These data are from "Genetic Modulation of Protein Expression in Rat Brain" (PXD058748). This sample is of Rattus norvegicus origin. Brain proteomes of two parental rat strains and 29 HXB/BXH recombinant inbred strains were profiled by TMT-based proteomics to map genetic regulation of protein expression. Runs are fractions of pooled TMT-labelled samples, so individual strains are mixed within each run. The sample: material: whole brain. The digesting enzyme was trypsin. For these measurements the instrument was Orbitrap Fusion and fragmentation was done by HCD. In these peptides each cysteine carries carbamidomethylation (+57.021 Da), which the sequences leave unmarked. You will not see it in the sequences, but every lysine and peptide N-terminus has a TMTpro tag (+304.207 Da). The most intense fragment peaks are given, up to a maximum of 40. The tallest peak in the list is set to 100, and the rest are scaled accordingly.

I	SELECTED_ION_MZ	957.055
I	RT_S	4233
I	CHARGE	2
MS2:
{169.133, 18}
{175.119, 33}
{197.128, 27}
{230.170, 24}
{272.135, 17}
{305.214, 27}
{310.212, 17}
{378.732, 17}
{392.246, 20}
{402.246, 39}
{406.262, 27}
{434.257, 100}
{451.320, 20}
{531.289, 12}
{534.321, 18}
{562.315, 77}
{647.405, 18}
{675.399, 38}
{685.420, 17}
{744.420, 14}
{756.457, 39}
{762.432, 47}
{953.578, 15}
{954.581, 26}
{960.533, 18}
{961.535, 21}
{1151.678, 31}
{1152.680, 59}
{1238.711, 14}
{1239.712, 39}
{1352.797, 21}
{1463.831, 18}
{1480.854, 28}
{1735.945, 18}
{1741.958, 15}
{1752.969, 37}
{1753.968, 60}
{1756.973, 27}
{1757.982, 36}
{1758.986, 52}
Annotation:
internal PV-CO 169.133
y1 175.119
internal PV 197.128
y2-NH3 272.135
intact tag 305.214
internal PVL 310.212
y3 402.246
a1 406.262
b1 434.257
y4 531.289
a2 534.321
b2 562.315
a3 647.405
b3 675.399
b4-H2O 744.420
b4 762.432
y8 953.578
b6 960.533
b6 iso1 961.535
y10 1151.678
y11 1238.711
Top hit: EQLSPTPVLLEINR, 99%
PTMs: only the fixed ones
Molecular formula: C79[13C]7H146N20[15N]2O26
Calculated mass: 1912.0954 Da
Intensity explained: 52%